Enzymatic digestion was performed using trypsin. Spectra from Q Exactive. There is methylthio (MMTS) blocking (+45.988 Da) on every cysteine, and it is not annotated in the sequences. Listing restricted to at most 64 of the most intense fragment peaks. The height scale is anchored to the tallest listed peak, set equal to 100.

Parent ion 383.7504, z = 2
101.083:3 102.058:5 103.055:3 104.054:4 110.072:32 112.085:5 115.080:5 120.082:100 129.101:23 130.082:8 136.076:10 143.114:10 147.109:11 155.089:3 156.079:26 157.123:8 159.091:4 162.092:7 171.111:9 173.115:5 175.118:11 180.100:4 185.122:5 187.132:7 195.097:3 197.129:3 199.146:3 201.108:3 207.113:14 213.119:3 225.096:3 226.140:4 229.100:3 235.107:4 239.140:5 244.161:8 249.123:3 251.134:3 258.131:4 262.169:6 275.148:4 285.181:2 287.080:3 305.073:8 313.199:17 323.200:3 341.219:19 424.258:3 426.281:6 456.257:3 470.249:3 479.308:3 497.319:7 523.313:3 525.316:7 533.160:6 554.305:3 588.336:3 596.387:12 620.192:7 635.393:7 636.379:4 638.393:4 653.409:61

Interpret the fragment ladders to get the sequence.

Neutral mass 765.486 Da (precursor m/z 383.7504, 2+).

For the y series, read from the C-terminus and start from water plus a proton (19.018):
y2 244.161: +225.143 = tentatively K + P, order unknown
y3 341.219: +97.058 = P
y4 497.319: +156.100 = R
y5 596.387: +99.068 = V
y6 653.409: +57.022 = G
What is left from the last y ion to MH+: 113.08 = L/I

The b-ion series, read from the N-terminus, with a start of 1.007 (one proton):
b2 171.111: +170.104 = tentatively A + V, or G + L/I, order unknown
b4 426.281: +255.170 = tentatively R + V, order unknown
What is left from the last b ion to MH+ less water: 322.20 = residues not identified by this step

Combined: LGVRP[gap 225.143]. These steps give only the mass of each gap. Each L may be isoleucine.

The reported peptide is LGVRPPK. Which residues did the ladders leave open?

Gap 225.143 -> PK (225.148)
Its calculated mass is 765.486 Da, and the precursor gives 765.486.

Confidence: 0.98
Annotation:
129.101	y1-18
171.111	b2
244.161	y2
262.169	b5^2+
313.199	GVR internal
341.219	y3
426.281	b4
479.308	y4-18
497.319	y4
596.387	y5
636.379	y6-17
653.409	y6